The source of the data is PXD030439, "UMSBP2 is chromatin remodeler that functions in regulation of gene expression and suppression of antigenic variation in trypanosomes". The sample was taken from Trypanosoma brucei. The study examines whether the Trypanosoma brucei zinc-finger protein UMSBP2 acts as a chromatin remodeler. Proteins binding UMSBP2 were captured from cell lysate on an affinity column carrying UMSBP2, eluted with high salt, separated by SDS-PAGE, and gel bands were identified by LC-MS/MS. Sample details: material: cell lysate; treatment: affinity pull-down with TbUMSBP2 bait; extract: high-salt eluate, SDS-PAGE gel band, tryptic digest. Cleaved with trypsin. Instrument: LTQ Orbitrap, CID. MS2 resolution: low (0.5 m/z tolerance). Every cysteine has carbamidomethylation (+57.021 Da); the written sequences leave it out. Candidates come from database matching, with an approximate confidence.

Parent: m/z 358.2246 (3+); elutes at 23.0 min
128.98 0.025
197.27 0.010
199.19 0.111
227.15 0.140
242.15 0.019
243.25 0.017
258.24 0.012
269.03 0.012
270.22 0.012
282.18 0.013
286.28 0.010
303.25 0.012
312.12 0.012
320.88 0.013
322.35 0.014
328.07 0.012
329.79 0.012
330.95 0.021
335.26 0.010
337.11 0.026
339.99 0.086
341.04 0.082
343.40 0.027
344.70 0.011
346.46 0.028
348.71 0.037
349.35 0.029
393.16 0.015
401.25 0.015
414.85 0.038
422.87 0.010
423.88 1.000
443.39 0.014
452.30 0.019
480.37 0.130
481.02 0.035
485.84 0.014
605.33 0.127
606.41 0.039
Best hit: LLLKPSVM(+15.99)R
Match confidence: strong, 95%
PTMs: oxidation on M8
Elemental formula: C48H89N13O12S
Calculated mass: 1071.6474 Da
Bonds covered: 4 of 8
Protein: RESC1/2 CYTH-like domain-containing protein (Tb07.22O10.680, Q57XL7)
Location: 230-238
Protein's organism: Trypanosoma brucei
Order not shown by the fragments: P5-R9
Matched peaks: 605.33 = y5 | 423.88 = y7(2+) | 480.37 = y8(2+) | 227.15 = b2 | 339.99 = b3 | 414.85 = y7-18(2+) | 199.19 = a2 | 606.41 = y5 iso1